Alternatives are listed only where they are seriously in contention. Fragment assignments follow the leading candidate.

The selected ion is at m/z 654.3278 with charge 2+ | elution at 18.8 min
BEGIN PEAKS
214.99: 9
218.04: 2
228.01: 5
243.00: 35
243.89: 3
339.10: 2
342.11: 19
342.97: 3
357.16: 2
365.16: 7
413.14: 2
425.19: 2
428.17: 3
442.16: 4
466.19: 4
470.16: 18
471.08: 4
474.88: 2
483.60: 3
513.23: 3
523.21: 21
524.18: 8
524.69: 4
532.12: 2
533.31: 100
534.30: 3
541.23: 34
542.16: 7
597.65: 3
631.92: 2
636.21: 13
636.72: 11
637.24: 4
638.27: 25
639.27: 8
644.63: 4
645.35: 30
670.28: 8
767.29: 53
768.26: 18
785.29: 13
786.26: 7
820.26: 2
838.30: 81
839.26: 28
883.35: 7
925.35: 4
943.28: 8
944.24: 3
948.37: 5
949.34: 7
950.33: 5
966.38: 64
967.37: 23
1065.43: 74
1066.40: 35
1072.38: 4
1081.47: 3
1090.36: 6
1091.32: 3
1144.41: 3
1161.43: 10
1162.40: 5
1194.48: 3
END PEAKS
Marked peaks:
533.31	y(10)(2+)
838.30	y(8)
1065.43	y(10)
966.38	y(9)
767.29	y(7)
1066.40	y(10) 13C
243.00	b(2)
541.23	b(5)
645.35	precursor-H2O(2+)
839.26	y(8) 13C
638.27	y(6)
967.37	y(9) 13C
523.21	y(5) or b(5)-H2O
342.11	b(3)
470.16	b(4)
785.29	b(7)
1161.43	b(11)
214.99	a(2)
670.28	b(6)
639.27	y(6) 13C
943.28	b(9)
786.26	b(7) 13C
365.16	y(3)
542.16	b(5) 13C
949.34	y(9)-NH3
1090.36	b(10)
1162.40	b(11) 13C
948.37	y(9)-H2O
950.33	y(9)-NH3 13C
471.08	b(4) 13C
442.16	a(4)
1072.38	b(10)-H2O
466.19	y(4)
925.35	b(9)-H2O
1091.32	b(10) 13C
944.24	b(9) 13C
1144.41	b(11)-NH3
1194.48	y(11)
483.60	y(9)(2+)
513.23	a(5)
218.04	y(2)
820.26	y(8)-H2O
Putative peptide: LEVQAEDGTFAK
Match probability: 99%
Modified residues: none
Calculated mass: 1306.6405 Da
Cleavages seen: 11 of 11
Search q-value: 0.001
Termini: one end was not made by the enzyme

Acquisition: Experimental condition: organism: Homo sapiens; material: blood serum; extract: polymeric IgA1 fraction. The digest was prepared with trypsin. The mass spectrometer used for acquisition was LTQ Orbitrap Velos. Fragments were measured at unit resolution, so match them within 0.5 m/z.